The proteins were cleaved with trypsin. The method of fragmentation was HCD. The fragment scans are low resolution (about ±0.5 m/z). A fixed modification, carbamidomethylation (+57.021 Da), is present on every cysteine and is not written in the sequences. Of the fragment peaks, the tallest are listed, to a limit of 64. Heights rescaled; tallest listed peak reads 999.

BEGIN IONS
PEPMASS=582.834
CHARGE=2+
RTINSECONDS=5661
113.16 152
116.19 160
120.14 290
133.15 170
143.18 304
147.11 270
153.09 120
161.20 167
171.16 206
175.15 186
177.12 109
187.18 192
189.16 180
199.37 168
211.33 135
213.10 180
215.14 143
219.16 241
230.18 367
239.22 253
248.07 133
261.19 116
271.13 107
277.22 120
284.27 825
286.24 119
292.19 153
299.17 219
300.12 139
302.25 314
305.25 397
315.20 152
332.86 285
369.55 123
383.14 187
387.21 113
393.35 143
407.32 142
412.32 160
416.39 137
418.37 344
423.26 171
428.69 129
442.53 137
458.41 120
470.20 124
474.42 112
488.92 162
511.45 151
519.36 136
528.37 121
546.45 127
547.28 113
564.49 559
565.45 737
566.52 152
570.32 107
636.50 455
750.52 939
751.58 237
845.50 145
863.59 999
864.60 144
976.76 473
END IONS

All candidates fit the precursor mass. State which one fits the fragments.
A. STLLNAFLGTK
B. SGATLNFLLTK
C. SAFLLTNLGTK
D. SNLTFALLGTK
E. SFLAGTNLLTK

STLLNAFLGTK, listed as A. Match counts for b and y ions: 12 for A, 3 for B, 4 for C, 6 for D and 3 for E.

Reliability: secure
What each peak is:
147.11  y_1
305.25  y_3
418.37  y_4
565.45  y_5
636.50  y_6
750.52  y_7
863.59  y_8
976.76  y_9
488.92  y_9^2
189.16  b_2
302.25  b_3
171.16  b_2-H2O
284.27  b_3-H2O
511.45  b_5-H2O
161.20  a_2
120.14  immonium F
566.52  y_5+i
751.58  y_7+i
864.60  y_8+i